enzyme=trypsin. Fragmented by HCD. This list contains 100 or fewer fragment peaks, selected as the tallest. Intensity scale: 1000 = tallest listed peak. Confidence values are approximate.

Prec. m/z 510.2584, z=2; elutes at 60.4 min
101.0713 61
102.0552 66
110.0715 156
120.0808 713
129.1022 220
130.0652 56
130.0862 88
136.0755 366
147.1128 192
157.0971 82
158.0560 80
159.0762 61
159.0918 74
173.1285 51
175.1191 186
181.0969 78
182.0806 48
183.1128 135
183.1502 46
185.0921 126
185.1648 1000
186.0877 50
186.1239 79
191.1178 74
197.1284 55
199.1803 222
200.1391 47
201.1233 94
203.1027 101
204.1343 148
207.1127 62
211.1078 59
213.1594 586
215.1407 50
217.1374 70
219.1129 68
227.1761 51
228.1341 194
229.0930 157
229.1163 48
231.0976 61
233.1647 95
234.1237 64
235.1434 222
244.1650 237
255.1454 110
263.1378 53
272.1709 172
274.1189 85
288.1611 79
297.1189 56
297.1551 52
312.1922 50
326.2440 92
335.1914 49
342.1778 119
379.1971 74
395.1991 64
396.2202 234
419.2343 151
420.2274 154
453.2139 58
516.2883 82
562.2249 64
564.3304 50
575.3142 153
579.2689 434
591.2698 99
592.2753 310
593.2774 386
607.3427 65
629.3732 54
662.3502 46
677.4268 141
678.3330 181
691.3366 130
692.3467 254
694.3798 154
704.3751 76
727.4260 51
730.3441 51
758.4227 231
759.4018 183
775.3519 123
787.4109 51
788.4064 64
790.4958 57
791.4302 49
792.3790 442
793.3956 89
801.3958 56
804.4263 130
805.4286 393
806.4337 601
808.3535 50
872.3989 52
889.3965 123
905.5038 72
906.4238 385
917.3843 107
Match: INNVC(+57.02)FPR - 0.99
Calculated mass: 1018.5018 Da; Bonds covered: 7 of 7; Observed mass: 1018.502 Da; Residues the ladder does not order: none
Fragment matches:
ion	m/z
Imm-F	120.0808
y1	175.1191
a2	200.1391
b2-NH3	211.1078
b2	228.1341
y2-NH3	255.1454
y2	272.1709
b3	342.1778
y3	419.2343
y4	579.2689
y5	678.3330
b6-H2O	730.3441
y6-NH3	775.3519
y6	792.3790
y7-NH3	889.3965
y7	906.4238